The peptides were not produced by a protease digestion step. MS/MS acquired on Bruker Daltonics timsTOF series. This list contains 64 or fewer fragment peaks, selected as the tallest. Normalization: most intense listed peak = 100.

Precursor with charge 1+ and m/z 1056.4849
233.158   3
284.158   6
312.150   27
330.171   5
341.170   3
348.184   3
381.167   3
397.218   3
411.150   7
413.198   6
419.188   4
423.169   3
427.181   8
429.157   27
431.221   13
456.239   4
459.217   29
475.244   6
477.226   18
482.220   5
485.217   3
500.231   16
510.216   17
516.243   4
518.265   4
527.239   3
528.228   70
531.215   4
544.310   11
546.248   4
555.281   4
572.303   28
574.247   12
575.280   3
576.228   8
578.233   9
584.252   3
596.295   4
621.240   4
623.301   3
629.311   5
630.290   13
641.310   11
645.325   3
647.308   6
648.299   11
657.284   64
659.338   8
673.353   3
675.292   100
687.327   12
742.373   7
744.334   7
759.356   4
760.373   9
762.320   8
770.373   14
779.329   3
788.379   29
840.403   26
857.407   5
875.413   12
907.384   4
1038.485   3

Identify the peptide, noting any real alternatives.
DTPDVFISY (0.99)

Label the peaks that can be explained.
840.403 (y7), 429.157 (b4), 528.228 (b5), 675.292 (b6), 788.379 (b7), 875.413 (b8), 411.150 (b4-18), 510.216 (b5-18), 657.284 (b6-18), 770.373 (b7-18), 857.407 (b8-18), 500.231 (a5), 647.308 (a6), 760.373 (a7), 1038.485 (precursor-18), 312.150 (internal PDV), 348.184 (internal FIS), 413.198 (internal TPDV), 459.217 (internal PDVF), 572.303 (internal PDVFI), 659.338 (internal PDVFIS)

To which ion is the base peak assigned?
Peak m/z 675.292 -> b6: the first 6 residues (DTPDVF), charge 1+.